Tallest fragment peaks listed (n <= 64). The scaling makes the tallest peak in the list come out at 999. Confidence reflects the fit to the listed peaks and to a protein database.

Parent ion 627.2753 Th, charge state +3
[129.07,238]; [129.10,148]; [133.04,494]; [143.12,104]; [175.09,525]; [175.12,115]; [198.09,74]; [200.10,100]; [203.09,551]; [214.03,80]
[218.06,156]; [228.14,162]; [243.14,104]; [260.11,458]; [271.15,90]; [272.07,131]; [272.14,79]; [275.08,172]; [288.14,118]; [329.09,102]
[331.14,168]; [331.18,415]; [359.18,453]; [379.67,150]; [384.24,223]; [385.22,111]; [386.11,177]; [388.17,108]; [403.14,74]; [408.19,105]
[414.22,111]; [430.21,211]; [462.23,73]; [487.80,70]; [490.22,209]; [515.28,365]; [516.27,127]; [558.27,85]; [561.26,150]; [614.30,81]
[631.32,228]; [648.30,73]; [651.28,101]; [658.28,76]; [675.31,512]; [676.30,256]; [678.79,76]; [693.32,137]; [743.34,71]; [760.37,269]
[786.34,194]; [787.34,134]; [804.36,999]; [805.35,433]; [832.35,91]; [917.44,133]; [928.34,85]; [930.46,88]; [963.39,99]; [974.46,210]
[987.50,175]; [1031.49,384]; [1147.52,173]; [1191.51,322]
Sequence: not identified
Precursor neutral mass: 1878.804 Da

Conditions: The peptides result from digestion with trypsin. Mass spectrometer: Orbitrap Exploris 480. Fragmentation method: HCD.